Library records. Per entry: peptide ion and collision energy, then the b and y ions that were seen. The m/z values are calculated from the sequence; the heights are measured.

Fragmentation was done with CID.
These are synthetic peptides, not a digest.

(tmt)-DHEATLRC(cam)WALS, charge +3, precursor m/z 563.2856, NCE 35
219.134 4 y2
306.153 3 b3++
341.672 3 b4++
392.195 2 b5++
482.256 2 b2
526.788 4 b7++
606.803 3 b8++
672.330 1 y11++
699.843 11 b9++
735.362 100 b10++
783.383 2 b5
792.382 58 y6
1006.514 1 y8

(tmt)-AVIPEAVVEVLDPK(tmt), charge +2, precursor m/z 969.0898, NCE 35
301.207 4 b1
376.276 4 y1
400.276 13 b2
473.328 100 y2
513.360 23 b3
514.813 3 y7++
588.355 4 y3
701.440 3 y4
739.455 4 b5
800.508 3 y5
810.492 5 b6
909.561 8 b7
929.551 3 y6
1008.629 6 b8
1028.619 4 y7
1127.687 2 y8
1137.672 7 b9
1198.724 2 y9
1236.740 10 b10
1349.824 8 b11
1424.820 28 y11
1464.851 90 b12
1537.904 3 y12
1636.972 1 y13

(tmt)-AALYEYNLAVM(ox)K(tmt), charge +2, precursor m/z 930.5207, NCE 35
301.207 24 b1
372.244 48 b2
376.276 27 y1
460.775 2 y6++
485.328 77 b3
523.311 26 y2
622.380 20 y3
648.392 57 b4
693.417 33 y4
744.902 1 y10++
777.434 100 b5
780.421 8 y11++
806.501 17 y5
920.544 12 y6
940.498 25 b6
1054.541 41 b7
1083.607 42 y7
1167.625 56 b8
1212.650 30 y8
1238.662 55 b9
1337.730 47 b10
1375.713 36 y9
1484.766 7 b11
1488.797 10 y10
1559.834 11 y11

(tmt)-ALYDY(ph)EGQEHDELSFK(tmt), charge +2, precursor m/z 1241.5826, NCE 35
376.276 13 y1
414.291 11 b2
523.344 20 y2
577.355 15 b3
610.376 28 y3
692.382 100 b4
723.460 21 y4
758.321 1 b10++
774.381 1 y11++
815.835 3 b11++
852.503 65 y5
880.356 3 b12++
895.895 4 y12++
935.411 11 b5
936.898 6 b13++
953.409 3 y13++
967.530 26 y6
980.414 3 b14++
1034.941 5 y14++
1053.948 4 b15++
1064.454 34 b6
1091.483 16 y15++
1104.589 43 y7
1121.475 9 b7
1233.631 4 y8
1249.534 10 b8
1361.690 6 y9
1378.577 32 b9
1418.711 35 y10
1515.635 15 b10
1547.754 9 y11
1630.662 49 b11
1759.705 14 b12
1790.784 38 y12
1872.789 15 b13
1905.811 8 y13
1959.821 2 b14

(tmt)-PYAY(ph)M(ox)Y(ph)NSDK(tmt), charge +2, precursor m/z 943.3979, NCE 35
376.276 100 y1
490.286 36 b2
491.303 18 y2
561.323 34 b3
578.335 14 y3
663.240 2 y7++
692.378 10 y4
698.758 2 y8++
780.290 4 y9++
804.353 22 b4
935.407 43 y5
951.388 3 b5
1082.443 9 y6
1194.418 4 b6
1308.461 13 b7
1325.472 16 y7
1395.493 3 b8
1396.510 19 y8
1510.520 62 b9
1559.573 4 y9

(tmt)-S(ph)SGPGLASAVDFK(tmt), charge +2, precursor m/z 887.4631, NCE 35
376.276 31 y1
397.169 8 b1
448.258 1 y6++
484.201 4 b2
523.344 100 y2
540.319 6 y8++
541.222 9 b3
568.829 3 y9++
617.356 2 y10++
638.371 21 y3
689.382 3 y12++
695.296 7 b5
737.440 14 y4
808.477 37 y5
879.417 29 b7
895.509 21 y6
966.546 28 y7
1037.487 6 b9
1079.630 10 y8
1136.651 17 y9
1233.704 24 y10
1251.582 46 b11
1290.725 12 y11
1377.758 16 y12
1398.650 16 b12

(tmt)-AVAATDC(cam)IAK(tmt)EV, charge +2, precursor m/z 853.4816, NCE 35
301.207 14 b1
400.276 22 b2
471.313 23 b3
542.350 20 b4
604.387 14 y3
643.398 8 b5
675.424 26 y4
730.421 61 b10++
758.425 51 b6
788.508 6 y5
794.942 100 b11++
918.455 12 b7
948.539 50 y6
1031.539 13 b8
1063.566 14 y7
1102.576 12 b9
1164.613 25 y8
1235.650 21 y9
1306.687 34 y10
1405.756 12 y11

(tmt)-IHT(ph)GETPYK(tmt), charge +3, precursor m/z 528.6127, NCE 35
270.173 3 y2++
318.700 77 y3++
331.167 2 b3++
343.254 1 b1
359.678 6 b4++
369.223 66 y4++
376.276 26 y1
424.199 55 b5++
474.723 98 b6++
480.313 16 b2
539.339 25 y2
604.781 6 b8++
621.292 1 y8++
636.392 100 y3
718.349 1 b4
737.440 21 y4
847.391 26 b5
948.439 8 b6

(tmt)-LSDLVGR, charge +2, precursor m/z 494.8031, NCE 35
175.119 6 y1
232.140 2 y2
331.209 2 y3
343.254 11 b1
430.286 3 b2
444.293 100 y4
545.313 98 b3
559.320 2 y5
646.352 13 y6
658.397 15 b4
757.466 21 b5
814.487 12 b6

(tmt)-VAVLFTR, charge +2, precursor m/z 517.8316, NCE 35
175.119 27 y1
276.167 6 y2
329.239 48 b1
400.276 27 b2
423.235 9 y3
499.344 74 b3
536.319 20 y4
612.428 100 b4
635.388 23 y5
706.425 91 y6
759.497 79 b5
860.544 41 b6

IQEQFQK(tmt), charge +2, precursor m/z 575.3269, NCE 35
242.150 42 b2
371.193 23 b3
376.276 94 y1
390.234 2 y4++
454.756 15 y5++
499.251 28 b4
504.334 92 y2
518.785 16 y6++
646.320 42 b5
651.403 71 y3
774.378 29 b6
779.461 40 y4
908.504 100 y5

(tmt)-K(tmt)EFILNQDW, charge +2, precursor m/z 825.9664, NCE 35
488.815 13 b4++
545.357 15 b5++
562.226 1 y4
587.428 4 b1
602.379 13 b6++
666.408 17 b7++
675.310 4 y5
716.471 7 b2
723.922 100 b8++
863.539 6 b3
935.462 1 y7
976.623 13 b4
1089.707 12 b5
1203.750 6 b6
1331.809 1 b7

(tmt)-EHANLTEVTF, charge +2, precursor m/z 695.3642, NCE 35
267.134 5 y2
366.202 2 y3
397.722 7 b5++
448.245 7 b6++
495.245 3 y4
496.272 3 b2
512.767 100 b7++
562.301 94 b8++
567.309 3 b3
596.293 2 y5
612.825 69 b9++
681.352 3 b4
794.436 12 b5
895.484 7 b6
1024.526 11 b7
1123.594 11 b8

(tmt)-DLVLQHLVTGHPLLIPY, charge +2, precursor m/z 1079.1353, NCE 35
345.197 2 b1
557.350 2 b3
670.434 1 b4
715.439 1 y6
721.919 12 b11++
770.446 2 b12++
798.492 2 b5
826.988 15 b13++
883.530 56 b14++
935.551 2 b6
940.072 100 b15++
988.598 4 b16++
1048.635 3 b7
1147.704 4 b8
1305.773 1 b10
1442.832 6 b11